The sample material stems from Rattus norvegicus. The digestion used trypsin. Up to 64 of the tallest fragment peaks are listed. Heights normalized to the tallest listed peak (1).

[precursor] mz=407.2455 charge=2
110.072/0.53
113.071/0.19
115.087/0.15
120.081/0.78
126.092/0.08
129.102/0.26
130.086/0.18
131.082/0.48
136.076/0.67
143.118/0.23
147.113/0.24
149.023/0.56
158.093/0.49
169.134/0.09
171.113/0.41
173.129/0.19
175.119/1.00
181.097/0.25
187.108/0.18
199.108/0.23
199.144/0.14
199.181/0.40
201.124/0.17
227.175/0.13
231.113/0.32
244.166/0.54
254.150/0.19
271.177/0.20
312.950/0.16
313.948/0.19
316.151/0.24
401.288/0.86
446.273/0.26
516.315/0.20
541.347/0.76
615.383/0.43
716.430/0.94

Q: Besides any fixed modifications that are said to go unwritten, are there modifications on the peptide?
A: No.

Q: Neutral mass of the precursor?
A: That works out to 812.476 Da: (m/z − 1.00728) × 2.

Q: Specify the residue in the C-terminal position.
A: Arginine (R).

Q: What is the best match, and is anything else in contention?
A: PTVDLIR (prob. 0.99)

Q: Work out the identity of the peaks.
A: y1-NH3 = 158.09; a2 = 171.11; y1 = 175.12; b2-H2O = 181.10; b2 = 199.11; y2-NH3 = 271.18; int. TVD = 316.15; y3 = 401.29; y4 = 516.32; y5 = 615.38; y6 = 716.43

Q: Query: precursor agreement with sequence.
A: That is an error of +1.0 ppm, since the calculated m/z is 407.2451.

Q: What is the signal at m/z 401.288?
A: m/z 401.288 is assigned as y3, that is, the last 3 residues (LIR), charge 1+.